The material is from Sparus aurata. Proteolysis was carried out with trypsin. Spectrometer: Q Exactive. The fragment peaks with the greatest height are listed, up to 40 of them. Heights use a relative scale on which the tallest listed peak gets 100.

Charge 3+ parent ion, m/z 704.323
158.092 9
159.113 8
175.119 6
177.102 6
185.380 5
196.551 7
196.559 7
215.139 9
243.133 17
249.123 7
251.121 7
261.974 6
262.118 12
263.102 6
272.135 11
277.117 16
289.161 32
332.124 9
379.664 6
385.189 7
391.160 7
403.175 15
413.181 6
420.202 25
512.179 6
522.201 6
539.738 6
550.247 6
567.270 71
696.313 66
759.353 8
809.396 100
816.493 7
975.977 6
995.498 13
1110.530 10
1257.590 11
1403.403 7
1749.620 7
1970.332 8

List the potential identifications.
GGFESVGGYFDSVLEFMGGR, confident

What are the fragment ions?
809.396 [y7], 567.270 [y5], 696.313 [y6], 289.161 [y3], 420.202 [y4], 243.133 [int(LE)], 277.117 [int(FE)], 403.175 [y4-NH3], 995.498 [y9], 262.118 [b3], 272.135 [y3-NH3], 1257.590 [y11], 1110.530 [y10], 158.092 [y1-NH3], 215.139 [int(LE-CO)], 249.123 [int(FE-CO)], 391.160 [b4], 175.119 [y1], 550.247 [y5-NH3], 263.102 [int(FD)]

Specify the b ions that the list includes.
b3 and b4.

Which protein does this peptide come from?
Group XIIB secretory phospholipase A2-like protein (PLA2G12B, A0A671TP37), residues 60 to 79.

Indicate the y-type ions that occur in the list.
y1, y3, y4, y5, y6, y7, y9, y10 and y11.

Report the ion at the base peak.
m/z: 809.396 | Ion: y7 | Description: the last 7 residues (LEFMGGR), charge 1+